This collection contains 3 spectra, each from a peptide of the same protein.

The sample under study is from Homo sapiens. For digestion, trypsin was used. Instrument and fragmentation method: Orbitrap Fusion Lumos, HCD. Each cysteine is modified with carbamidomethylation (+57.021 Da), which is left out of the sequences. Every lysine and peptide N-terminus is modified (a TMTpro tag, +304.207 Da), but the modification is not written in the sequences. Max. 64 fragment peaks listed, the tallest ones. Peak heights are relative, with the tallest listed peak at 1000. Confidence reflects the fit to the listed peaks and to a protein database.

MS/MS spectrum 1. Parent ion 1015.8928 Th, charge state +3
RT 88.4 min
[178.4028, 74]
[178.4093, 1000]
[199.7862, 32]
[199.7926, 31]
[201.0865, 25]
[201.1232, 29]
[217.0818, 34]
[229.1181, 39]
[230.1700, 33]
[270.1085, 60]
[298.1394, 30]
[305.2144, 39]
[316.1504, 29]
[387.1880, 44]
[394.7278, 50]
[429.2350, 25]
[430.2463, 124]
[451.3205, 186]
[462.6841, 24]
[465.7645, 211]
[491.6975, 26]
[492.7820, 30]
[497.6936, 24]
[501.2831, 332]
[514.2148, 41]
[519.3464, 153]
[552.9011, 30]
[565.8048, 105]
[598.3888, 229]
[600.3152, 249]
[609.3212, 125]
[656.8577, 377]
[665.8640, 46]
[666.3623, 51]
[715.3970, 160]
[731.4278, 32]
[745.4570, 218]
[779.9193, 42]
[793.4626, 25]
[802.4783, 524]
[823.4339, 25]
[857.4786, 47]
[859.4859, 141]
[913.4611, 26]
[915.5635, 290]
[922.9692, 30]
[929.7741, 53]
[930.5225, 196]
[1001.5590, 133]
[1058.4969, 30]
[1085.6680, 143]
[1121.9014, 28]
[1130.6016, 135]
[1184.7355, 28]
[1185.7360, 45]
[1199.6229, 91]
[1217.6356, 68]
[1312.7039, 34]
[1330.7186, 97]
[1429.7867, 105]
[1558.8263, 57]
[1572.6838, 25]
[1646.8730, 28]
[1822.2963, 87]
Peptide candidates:
* TLPDGAAAESLVESSEVAVIGFFK, high
Explained peaks:
[178.4028, 74] "none"
[178.4093, 1000] "none"
[199.7862, 32] "none"
[199.7926, 31] "none"
[201.0865, 25] "AE internal"
[201.1232, 29] "SL internal"
[217.0818, 34] "ES internal"
[229.1181, 39] "VE internal"
[230.1700, 33] "none"
[270.1085, 60] "PDG internal"
[298.1394, 30] "VES-H2O internal"
[305.2144, 39] "whole tag"
[316.1504, 29] "VES internal"
[387.1880, 44] "SEVA internal"
[394.7278, 50] "none"
[429.2350, 25] "ESLV internal"
[430.2463, 124] "none"
[451.3205, 186] "y1"
[462.6841, 24] "none"
[465.7645, 211] "none"
[491.6975, 26] "none"
[492.7820, 30] "none"
[497.6936, 24] "none"
[501.2831, 332] "none"
[514.2148, 41] "none"
[519.3464, 153] "b2"
[552.9011, 30] "none"
[565.8048, 105] "none"
[598.3888, 229] "y2"
[600.3152, 249] "none"
[609.3212, 125] "none"
[656.8577, 377] "none"
[665.8640, 46] "none"
[666.3623, 51] "none"
[715.3970, 160] "none"
[731.4278, 32] "b4"
[745.4570, 218] "y3"
[779.9193, 42] "none"
[793.4626, 25] "none"
[802.4783, 524] "y4"
[823.4339, 25] "none"
[857.4786, 47] "none"
[859.4859, 141] "b6"
[913.4611, 26] "none"
[915.5635, 290] "y5"
[922.9692, 30] "none"
[929.7741, 53] "none"
[930.5225, 196] "b7"
[1001.5590, 133] "b8"
[1058.4969, 30] "none"
[1085.6680, 143] "y7"
[1121.9014, 28] "none"
[1130.6016, 135] "b9"
[1184.7355, 28] "y8"
[1185.7360, 45] "none"
[1199.6229, 91] "b10-H2O"
[1217.6356, 68] "b10"
[1312.7039, 34] "b11-H2O"
[1330.7186, 97] "b11"
[1429.7867, 105] "b12"
[1558.8263, 57] "b13"
[1572.6838, 25] "none"
[1646.8730, 28] "none"
[1822.2963, 87] "none"

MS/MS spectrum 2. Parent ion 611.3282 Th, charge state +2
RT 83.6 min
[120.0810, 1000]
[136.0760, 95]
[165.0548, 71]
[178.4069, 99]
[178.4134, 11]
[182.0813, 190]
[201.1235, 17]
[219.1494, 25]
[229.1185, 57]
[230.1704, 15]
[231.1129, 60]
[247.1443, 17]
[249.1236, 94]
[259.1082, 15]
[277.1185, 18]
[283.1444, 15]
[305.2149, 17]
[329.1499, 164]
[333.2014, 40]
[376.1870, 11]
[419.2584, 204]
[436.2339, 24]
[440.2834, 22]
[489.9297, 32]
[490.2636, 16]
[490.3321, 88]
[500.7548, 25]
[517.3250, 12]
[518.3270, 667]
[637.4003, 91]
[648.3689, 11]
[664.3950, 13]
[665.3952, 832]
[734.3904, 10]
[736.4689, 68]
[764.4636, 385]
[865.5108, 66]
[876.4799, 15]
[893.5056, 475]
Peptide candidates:
* NVFVEFY, high
Explained peaks:
[120.0810, 1000] "imm(F)"
[136.0760, 95] "imm(Y)"
[165.0548, 71] "none"
[178.4069, 99] "none"
[178.4134, 11] "none"
[182.0813, 190] "y1"
[201.1235, 17] "VE-CO internal"
[219.1494, 25] "VF-CO internal"
[229.1185, 57] "VE internal"
[230.1704, 15] "none"
[231.1129, 60] "none"
[247.1443, 17] "VF internal"
[249.1236, 94] "EF-CO internal"
[259.1082, 15] "EF-H2O internal"
[277.1185, 18] "EF internal"
[283.1444, 15] "none"
[305.2149, 17] "whole tag"
[329.1499, 164] "y2"
[333.2014, 40] "none"
[376.1870, 11] "FVE internal"
[419.2584, 204] "b1"
[436.2339, 24] "none"
[440.2834, 22] "none"
[489.9297, 32] "none"
[490.2636, 16] "none"
[490.3321, 88] "a2"
[500.7548, 25] "none"
[517.3250, 12] "none"
[518.3270, 667] "b2"
[637.4003, 91] "a3"
[648.3689, 11] "b3-NH3"
[664.3950, 13] "none"
[665.3952, 832] "b3"
[734.3904, 10] "none"
[736.4689, 68] "a4"
[764.4636, 385] "b4"
[865.5108, 66] "a5"
[876.4799, 15] "b5-NH3"
[893.5056, 475] "b5"

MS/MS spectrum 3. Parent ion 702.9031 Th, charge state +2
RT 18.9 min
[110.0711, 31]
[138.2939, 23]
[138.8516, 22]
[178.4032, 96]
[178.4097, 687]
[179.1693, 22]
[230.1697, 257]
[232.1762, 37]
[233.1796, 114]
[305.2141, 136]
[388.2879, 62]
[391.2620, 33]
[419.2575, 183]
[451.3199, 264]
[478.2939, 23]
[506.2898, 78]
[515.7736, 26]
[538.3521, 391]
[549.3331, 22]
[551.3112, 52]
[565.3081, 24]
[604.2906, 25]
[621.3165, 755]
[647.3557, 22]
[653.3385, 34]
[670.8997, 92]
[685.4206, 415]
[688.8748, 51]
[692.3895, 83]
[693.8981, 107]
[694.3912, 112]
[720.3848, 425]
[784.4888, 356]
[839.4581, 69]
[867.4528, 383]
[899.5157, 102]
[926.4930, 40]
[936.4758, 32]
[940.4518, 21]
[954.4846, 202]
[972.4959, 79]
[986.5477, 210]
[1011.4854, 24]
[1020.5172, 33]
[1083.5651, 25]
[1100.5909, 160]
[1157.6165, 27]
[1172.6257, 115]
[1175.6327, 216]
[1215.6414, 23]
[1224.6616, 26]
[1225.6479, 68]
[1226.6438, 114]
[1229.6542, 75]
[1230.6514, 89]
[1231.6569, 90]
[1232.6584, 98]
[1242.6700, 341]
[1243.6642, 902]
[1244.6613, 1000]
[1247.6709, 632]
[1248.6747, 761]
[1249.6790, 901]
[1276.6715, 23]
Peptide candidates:
* NSDVFSK, high
Explained peaks:
[110.0711, 31] "none"
[138.2939, 23] "none"
[138.8516, 22] "none"
[178.4032, 96] "none"
[178.4097, 687] "none"
[179.1693, 22] "none"
[230.1697, 257] "none"
[232.1762, 37] "none"
[233.1796, 114] "none"
[305.2141, 136] "whole tag"
[388.2879, 62] "none"
[391.2620, 33] "a1"
[419.2575, 183] "b1"
[451.3199, 264] "y1"
[478.2939, 23] "a2"
[506.2898, 78] "b2"
[515.7736, 26] "none"
[538.3521, 391] "y2"
[549.3331, 22] "none"
[551.3112, 52] "none"
[565.3081, 24] "none"
[604.2906, 25] "b3-NH3"
[621.3165, 755] "b3"
[647.3557, 22] "none"
[653.3385, 34] "none"
[670.8997, 92] "none"
[685.4206, 415] "y3"
[688.8748, 51] "none"
[692.3895, 83] "a4"
[693.8981, 107] "prec-H2O++"
[694.3912, 112] "prec-NH3++"
[720.3848, 425] "b4"
[784.4888, 356] "y4"
[839.4581, 69] "a5"
[867.4528, 383] "b5"
[899.5157, 102] "y5"
[926.4930, 40] "a6"
[936.4758, 32] "b6-H2O"
[940.4518, 21] "none"
[954.4846, 202] "b6"
[972.4959, 79] "none"
[986.5477, 210] "y6"
[1011.4854, 24] "none"
[1020.5172, 33] "none"
[1083.5651, 25] "none"
[1100.5909, 160] "none"
[1157.6165, 27] "none"
[1172.6257, 115] "none"
[1175.6327, 216] "none"
[1215.6414, 23] "none"
[1224.6616, 26] "none"
[1225.6479, 68] "none"
[1226.6438, 114] "none"
[1229.6542, 75] "none"
[1230.6514, 89] "none"
[1231.6569, 90] "none"
[1232.6584, 98] "none"
[1242.6700, 341] "none"
[1243.6642, 902] "none"
[1244.6613, 1000] "none"
[1247.6709, 632] "none"
[1248.6747, 761] "none"
[1249.6790, 901] "none"
[1276.6715, 23] "none"

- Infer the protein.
  Protein disulfide-isomerase (P4HB, P07237).

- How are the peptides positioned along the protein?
  TLPDGAAAESLVESSEVAVIGFFK (139-162), NSDVFSK (189-195), NVFVEFY (387-393).

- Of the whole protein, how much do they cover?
  The sequence coverage is 38 of 508 residues, equal to 7%.